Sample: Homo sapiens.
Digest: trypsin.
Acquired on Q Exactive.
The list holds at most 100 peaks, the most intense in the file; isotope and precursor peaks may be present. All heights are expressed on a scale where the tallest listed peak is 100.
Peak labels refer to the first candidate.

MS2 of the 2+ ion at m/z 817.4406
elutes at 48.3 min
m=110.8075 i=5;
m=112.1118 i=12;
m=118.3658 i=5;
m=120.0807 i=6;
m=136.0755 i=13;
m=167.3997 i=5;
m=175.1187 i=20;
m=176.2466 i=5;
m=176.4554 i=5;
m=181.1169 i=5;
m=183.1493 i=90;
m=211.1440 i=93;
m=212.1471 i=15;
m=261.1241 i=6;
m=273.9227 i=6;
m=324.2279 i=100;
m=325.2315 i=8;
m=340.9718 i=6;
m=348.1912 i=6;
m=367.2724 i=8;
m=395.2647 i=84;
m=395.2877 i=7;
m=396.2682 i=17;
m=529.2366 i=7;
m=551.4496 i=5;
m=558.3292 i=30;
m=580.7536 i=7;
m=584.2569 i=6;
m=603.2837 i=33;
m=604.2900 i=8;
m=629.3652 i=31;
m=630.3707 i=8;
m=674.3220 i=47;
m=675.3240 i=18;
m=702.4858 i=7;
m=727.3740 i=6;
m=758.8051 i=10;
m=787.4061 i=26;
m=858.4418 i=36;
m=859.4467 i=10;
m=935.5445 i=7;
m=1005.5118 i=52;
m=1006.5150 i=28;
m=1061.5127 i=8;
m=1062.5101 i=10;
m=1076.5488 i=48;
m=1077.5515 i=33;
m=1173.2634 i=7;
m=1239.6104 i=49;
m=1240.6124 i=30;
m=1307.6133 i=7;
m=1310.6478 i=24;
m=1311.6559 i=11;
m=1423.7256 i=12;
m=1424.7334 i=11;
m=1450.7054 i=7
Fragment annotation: y(1) at 175.1187, y(5) at 603.2837, y(6) at 674.3220, y(7) at 787.4061, y(8) at 858.4418, y(9) at 1005.5118, y(10) at 1076.5488, y(11) at 1239.6104, y(12) at 1310.6478, y(13) at 1423.7256, b(2) at 211.1440, b(3) at 324.2279, b(4) at 395.2647, b(5) at 558.3292, b(6) at 629.3652, y(4)-NH3 at 529.2366, a(2) at 183.1493, a(4) at 367.2724, int LAY at 348.1912, Imm-F at 120.0807, Imm-Y at 136.0755, b(2) isotope at 212.1471, b(3) isotope at 325.2315, b(4) isotope at 396.2682, y(5) isotope at 604.2900, b(6) isotope at 630.3707, y(6) isotope at 675.3240, y(8) isotope at 859.4467, y(9) isotope at 1006.5150, y(10) isotope at 1077.5515, y(11) isotope at 1240.6124, y(12) isotope at 1311.6559, y(13) isotope at 1424.7334
Match: [Delta:H(2)C(2)]-ALLAYAFALAGNQER
Conf.: probable, 90%
Runners-up: -
Mods: an acetaldehyde adduct on the N-terminus; Monoisotopic mass: 1632.8624 Da; Precursor mass error: +2.6 ppm; Matched intensity: 87%; Bonds covered: 10 of 14; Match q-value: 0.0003; Organism: Bos taurus; Precursor neutral mass: 1632.867 Da